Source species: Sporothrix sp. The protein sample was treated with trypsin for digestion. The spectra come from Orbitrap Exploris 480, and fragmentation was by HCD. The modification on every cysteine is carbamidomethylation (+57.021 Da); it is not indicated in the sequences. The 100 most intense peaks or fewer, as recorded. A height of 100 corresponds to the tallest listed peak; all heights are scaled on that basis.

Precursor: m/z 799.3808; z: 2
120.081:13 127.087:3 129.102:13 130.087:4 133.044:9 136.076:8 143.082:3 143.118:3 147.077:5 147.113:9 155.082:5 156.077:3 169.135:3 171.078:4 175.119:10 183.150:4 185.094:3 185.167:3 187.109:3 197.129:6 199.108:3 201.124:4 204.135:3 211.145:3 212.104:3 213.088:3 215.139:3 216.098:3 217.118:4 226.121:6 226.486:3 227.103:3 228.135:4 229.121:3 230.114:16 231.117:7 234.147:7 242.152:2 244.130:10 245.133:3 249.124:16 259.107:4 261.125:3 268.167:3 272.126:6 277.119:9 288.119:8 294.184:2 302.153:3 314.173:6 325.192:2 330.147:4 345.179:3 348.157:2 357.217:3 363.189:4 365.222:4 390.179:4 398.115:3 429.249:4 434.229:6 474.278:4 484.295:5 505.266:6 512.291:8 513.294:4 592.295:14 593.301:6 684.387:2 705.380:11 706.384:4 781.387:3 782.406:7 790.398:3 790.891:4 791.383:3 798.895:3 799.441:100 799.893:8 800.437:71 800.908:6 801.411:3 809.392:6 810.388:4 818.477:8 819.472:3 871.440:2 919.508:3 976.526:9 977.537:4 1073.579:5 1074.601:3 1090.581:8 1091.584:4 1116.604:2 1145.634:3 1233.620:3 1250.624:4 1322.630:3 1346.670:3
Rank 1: EFACNGTIISAAESK 99%
Modified residues: only the fixed ones
Molecular formula: C67H108N18O25S
Calculated mass: 1596.7454 Da
Precursor error: +1.0 ppm
Backbone bonds with an ion: 13 of 14
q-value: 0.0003
Neutral mass: 1596.747 Da
Fragment assignments: imm. F = 120.081; y1-H2O = 129.102; y1-NH3 = 130.087; imm. C(cam) = 133.044; y1 = 147.113; int(SAA-H2O) = 212.104; y2-NH3 = 217.118; int(SAA) = 230.114; y2 = 234.147; a2 = 249.124; b2-H2O = 259.107; int(AAE) = 272.126; b2 = 277.119; int(AES) = 288.119; b3-H2O = 330.147; y3-H2O = 345.179; b3 = 348.157; y3 = 363.189; y4 = 434.229; y5 = 505.266; y6 = 592.295; y6 13C = 593.301; y7 = 705.380; y7 13C = 706.384; y8 = 818.477; y9 = 919.508; y10 = 976.526; y10 13C = 977.537; y11 = 1090.581; y11 13C = 1091.584; y12 = 1250.624